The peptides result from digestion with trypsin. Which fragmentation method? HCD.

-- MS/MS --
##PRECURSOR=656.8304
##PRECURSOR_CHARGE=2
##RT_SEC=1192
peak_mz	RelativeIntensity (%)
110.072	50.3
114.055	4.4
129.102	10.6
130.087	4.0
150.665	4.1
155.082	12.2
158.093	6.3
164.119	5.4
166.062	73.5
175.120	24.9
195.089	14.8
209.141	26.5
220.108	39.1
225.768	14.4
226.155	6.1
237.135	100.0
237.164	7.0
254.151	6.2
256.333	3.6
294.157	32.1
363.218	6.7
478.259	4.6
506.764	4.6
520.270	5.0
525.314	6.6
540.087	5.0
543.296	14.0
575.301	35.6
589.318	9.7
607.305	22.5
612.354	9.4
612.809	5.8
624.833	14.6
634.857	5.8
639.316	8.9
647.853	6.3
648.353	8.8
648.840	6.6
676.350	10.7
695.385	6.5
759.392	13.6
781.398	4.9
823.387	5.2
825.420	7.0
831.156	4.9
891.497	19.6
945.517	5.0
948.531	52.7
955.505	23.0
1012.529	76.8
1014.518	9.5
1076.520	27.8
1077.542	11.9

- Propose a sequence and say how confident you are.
  VHGPVM(+15.99)SPAVM(+15.99)R - 99%

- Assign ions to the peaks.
  y1+ = 175.120, y5+ = 589.318, y6+ = 676.350, y7+ = 823.387, y10+ = 1076.520, y11++ = 607.305, b2+ = 237.135, b3+ = 294.157, y1-NH3+ = 158.093, y5-CH4SO+ = 525.314, y6-CH4SO+ = 612.354, y7-CH4SO+ = 759.392, y9-CH4SO+ = 955.505, y10-CH4SO+ = 1012.529, y11-CH4SO++ = 575.301, a2+ = 209.141, prec-CH4SO++ = 624.833, GPV internal = 254.151, H immonium = 110.072

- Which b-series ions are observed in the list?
  b2 and b3.